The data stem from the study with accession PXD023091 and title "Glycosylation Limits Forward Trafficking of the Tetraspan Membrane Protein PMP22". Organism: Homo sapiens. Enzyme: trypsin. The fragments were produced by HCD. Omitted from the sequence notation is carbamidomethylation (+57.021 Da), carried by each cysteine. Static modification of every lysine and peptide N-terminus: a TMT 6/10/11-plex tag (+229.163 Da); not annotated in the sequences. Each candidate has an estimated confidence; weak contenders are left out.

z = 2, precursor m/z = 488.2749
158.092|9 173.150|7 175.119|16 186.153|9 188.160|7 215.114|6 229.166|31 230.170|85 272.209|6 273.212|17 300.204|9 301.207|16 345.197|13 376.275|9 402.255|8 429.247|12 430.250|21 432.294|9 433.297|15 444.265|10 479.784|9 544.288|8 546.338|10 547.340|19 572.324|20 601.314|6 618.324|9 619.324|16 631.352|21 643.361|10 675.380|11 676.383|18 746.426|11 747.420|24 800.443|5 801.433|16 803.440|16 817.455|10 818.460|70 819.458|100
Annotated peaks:
- y1-NH3, 158.092
- y1, 175.119
- y2-NH3, 215.114
- cleaved tag, 230.170
- b1, 345.197
- b2, 444.265
- b3, 572.324
- y6, 631.352
- b4, 643.361
- b6, 801.433
Likeliest peptide: DVQATGR
Reliability: very high, 99%
Elemental formula: C37[13C]4H71N12[15N]O14
Theoretical neutral mass: 974.5348 Da
Bonds covered: 5 of 6
Protein: Zinc finger CCCH-type antiviral protein 1 (ZC3HAV1, Q7Z2W4)
Protein positions: 471-477
Protein's organism: Homo sapiens
Precursor neutral mass: 974.535 Da
Order not fixed by the main ion series: T5-G6